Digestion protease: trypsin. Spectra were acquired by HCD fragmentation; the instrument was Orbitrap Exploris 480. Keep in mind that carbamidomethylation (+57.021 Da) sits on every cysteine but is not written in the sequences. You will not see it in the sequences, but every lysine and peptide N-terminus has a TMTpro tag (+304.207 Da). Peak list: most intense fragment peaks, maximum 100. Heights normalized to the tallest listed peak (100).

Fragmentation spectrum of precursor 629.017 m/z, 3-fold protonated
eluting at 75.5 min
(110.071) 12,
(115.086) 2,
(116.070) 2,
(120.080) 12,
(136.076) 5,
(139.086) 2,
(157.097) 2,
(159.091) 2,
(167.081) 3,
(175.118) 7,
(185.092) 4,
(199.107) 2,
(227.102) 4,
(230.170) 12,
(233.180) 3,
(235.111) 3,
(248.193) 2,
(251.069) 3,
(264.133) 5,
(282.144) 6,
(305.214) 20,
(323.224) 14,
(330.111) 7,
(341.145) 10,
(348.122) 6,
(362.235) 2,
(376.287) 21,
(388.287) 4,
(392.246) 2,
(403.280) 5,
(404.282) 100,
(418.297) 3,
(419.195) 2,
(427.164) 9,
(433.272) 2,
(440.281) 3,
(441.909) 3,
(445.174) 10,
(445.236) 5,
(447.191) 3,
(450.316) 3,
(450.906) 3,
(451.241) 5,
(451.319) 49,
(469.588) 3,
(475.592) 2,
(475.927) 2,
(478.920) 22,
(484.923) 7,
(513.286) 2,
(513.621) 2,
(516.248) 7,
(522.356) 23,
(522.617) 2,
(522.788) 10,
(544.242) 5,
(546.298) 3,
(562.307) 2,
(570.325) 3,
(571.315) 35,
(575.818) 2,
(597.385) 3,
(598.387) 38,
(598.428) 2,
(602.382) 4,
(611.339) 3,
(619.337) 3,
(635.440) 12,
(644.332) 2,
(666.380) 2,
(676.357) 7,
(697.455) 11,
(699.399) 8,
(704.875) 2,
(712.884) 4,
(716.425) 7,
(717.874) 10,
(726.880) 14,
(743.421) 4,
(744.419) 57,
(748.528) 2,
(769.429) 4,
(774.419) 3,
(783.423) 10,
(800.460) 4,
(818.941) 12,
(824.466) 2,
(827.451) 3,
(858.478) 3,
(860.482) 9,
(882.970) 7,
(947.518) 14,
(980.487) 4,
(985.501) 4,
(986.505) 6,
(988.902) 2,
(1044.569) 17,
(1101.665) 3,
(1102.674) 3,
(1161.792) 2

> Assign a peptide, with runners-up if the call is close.
VPENPPSM(diox)VFK (0.90)

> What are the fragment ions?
[(451.32, "y1"), (598.39, "y2"), (697.46, "y3"), (860.48, "y4"), (947.52, "y5"), (1044.57, "y6"), (522.79, "y6(2+)"), (571.32, "y7(2+)"), (404.28, "b1"), (744.42, "b4"), (562.31, "y7-H2O(2+)"), (619.34, "y8-H2O(2+)"), (376.29, "a1"), (602.38, "a3"), (716.43, "a4"), (157.10, "internal PS-CO"), (167.08, "internal PS-H2O"), (185.09, "internal PS"), (199.11, "internal PE-CO"), (227.10, "internal PE"), (251.07, "internal SM(diox)"), (264.13, "internal PPS-H2O"), (282.14, "internal PPS"), (330.11, "internal PSM(diox)-H2O"), (341.15, "internal PEN"), (348.12, "internal PSM(diox)"), (445.17, "internal PPSM(diox)"), (447.19, "internal PSM(diox)V"), (544.24, "internal PPSM(diox)V"), (120.08, "immonium F"), (305.21, "intact tag")]